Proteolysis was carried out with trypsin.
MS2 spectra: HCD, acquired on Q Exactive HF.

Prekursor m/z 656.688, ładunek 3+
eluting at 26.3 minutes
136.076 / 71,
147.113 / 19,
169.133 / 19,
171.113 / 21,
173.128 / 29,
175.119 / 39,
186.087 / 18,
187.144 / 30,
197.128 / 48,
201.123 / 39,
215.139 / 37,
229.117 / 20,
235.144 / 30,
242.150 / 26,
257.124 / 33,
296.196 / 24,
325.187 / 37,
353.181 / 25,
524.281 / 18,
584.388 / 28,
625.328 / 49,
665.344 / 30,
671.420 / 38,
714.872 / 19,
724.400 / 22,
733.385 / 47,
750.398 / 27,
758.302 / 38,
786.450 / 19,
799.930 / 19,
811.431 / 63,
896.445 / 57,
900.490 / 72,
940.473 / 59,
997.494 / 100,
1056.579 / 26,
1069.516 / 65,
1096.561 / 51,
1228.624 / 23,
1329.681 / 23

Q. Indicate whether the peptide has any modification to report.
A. None.

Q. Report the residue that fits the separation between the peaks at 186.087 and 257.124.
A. The peaks are 71.037 apart, matching alanine (A) with residue mass 71.037.

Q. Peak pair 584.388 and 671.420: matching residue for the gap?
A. The match is serine (S): gap 87.032, residue mass 87.032.

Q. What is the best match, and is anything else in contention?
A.
* QGAIVAVTGDGVNDSPALKR - confident

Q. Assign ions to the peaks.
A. 175.119 is y(1), 186.087 is b(2), 242.150 is int(GAI), 257.124 is b(3), 353.181 is b(4)-NH3, 584.388 is y(5), 665.344 is y(13)²⁺, 671.420 is y(6), 714.872 is y(14)²⁺, 750.398 is y(15)²⁺, 786.450 is y(7), 799.930 is y(16)²⁺, 900.490 is y(8), 1056.579 is y(10), 1228.624 is y(12), 1329.681 is y(13)